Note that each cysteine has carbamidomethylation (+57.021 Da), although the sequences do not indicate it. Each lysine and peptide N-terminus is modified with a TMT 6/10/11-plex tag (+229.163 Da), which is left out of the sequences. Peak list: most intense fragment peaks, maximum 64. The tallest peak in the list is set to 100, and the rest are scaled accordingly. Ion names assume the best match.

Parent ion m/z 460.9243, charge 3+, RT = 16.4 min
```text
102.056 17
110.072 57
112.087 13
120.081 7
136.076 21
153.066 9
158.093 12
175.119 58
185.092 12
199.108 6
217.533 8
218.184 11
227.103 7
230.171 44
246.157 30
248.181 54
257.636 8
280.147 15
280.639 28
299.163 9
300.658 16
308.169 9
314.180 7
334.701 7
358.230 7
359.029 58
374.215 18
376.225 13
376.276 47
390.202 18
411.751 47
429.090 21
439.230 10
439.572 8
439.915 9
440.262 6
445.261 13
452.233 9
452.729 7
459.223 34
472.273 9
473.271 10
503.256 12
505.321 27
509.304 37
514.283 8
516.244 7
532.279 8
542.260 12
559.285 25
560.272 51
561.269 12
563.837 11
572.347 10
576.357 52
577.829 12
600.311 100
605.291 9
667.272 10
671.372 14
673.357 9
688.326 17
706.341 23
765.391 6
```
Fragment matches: 576.357 [y3], 376.276 [y1], 230.171 [tag ion], 505.321 [y2], 706.341 [b4], 102.056 [immonium E], 688.326 [b4-18], 445.261 [b2], 605.291 [b3], 358.230 [b1]
Putative IDs:
  QSCTVAEK (high)
Error: +1.9 ppm
Cleavages seen: 7 of 7
Taxon: Rattus norvegicus

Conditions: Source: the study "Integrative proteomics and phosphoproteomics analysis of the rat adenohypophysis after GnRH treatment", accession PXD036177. Sample: Rattus norvegicus. Sample conditions: material: adenohypophysis; multiplexed conditions: negative control and GnRH (gonadorelin) treated. Digested with trypsin. Mass spectrometer: Q Exactive HF. Fragmentation method: HCD.